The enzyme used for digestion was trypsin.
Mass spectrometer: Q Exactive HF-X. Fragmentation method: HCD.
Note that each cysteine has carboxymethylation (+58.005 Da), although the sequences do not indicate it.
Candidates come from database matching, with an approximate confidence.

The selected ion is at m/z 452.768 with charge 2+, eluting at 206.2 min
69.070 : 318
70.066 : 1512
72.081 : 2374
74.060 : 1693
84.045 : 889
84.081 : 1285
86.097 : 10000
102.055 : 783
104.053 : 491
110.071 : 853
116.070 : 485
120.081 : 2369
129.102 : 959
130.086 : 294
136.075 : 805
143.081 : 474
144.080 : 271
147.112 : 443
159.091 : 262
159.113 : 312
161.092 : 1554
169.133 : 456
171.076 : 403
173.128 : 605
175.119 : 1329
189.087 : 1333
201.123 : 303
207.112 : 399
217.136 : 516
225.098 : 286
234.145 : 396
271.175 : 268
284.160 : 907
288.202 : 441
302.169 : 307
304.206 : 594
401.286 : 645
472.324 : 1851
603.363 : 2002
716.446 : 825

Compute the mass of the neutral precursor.
The value is 903.521 Da, the product of (m/z − 1.00728) and 2.

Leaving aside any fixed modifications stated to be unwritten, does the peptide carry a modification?
Negative.

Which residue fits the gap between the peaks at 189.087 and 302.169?
Delta = 113.082; match: leucine or isoleucine (L/I) (residue mass 113.084).

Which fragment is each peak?
y1 +R at 175.119, y2 +L at 288.202, y3 +L at 401.286, y4 +A at 472.324, y5 +M at 603.363, y6 +L at 716.446, b2 +TS at 189.087, b3 +L at 302.169, y2-17 at 271.175, b2-18 at 171.076, b3-18 at 284.160, a1 at 74.060, a2 at 161.092, internal SL-28 at 173.128, internal SL at 201.123, imm L/I at 86.097, imm M at 104.053

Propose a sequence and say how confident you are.
TSLMALLR (prob. 0.99)

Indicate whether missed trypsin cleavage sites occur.
Count: 0.

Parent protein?
Brain enriched myelin associated protein 1 (BCAS1, A0A8I4A4E4, Callithrix jacchus), residues 508 to 515.

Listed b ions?
b2 and b3.

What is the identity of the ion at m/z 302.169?
The ion b3 gives the peak at m/z 302.169; it corresponds to the first 3 residues (TSL), charge 1+.